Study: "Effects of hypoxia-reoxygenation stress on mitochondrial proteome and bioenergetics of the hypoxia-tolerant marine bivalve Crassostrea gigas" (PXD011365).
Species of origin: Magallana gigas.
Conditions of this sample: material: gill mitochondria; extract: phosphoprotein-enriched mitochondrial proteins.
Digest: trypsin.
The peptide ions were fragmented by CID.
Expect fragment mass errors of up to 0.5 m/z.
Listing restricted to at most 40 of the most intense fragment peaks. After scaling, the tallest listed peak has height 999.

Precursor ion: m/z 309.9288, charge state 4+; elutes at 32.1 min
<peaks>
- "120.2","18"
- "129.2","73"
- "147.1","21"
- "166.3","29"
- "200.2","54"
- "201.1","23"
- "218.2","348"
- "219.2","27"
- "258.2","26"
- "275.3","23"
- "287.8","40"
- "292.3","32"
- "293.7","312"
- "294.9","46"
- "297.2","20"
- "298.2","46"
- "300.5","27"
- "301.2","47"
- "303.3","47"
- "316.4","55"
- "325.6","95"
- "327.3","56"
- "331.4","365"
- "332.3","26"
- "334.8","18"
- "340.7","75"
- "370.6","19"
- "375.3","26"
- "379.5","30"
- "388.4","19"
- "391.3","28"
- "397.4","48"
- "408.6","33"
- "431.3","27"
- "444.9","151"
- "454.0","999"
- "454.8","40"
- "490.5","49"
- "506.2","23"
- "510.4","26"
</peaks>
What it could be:
#1 TRYDKELLAK - firm, 99%
Modified residues: none; Monoisotopic mass: 1235.6874 Da; Bond coverage: 4 of 9; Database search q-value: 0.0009; Source protein: Paramyosin (CGI_10001653, K1QTC1); Position in protein: 352-361
Peak labels: 147.1 -> y1, 218.2 -> y2, 258.2 -> b2, 331.4 -> y3, 444.9 -> b7-H2O++, 454.0 -> b7++